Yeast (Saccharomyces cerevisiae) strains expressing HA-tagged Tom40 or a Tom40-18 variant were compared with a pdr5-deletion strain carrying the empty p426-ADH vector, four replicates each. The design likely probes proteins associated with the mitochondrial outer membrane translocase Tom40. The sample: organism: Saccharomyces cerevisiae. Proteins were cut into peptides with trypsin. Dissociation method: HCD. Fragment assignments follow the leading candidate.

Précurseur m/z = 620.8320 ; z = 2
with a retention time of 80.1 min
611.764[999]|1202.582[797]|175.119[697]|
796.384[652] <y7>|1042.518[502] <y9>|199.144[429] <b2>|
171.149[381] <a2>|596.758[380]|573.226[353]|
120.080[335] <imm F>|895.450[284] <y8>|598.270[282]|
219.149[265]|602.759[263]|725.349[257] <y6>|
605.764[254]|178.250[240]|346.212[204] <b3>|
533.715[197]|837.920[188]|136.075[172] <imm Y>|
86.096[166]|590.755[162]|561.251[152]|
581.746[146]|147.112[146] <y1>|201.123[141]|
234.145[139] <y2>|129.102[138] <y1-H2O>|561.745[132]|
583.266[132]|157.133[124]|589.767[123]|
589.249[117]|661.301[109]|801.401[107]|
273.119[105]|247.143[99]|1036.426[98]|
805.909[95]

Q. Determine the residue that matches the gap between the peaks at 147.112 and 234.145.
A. The residue mass of serine (S) is 87.032, which matches the gap of 87.033.

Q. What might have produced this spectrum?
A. VVFVADYNVSK
Certainty: confident, 99%
Lower-ranked matches: n/a

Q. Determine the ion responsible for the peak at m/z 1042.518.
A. Ion y9 is the peak at m/z 1042.518: the last 9 residues (FVADYNVSK), charge 1+.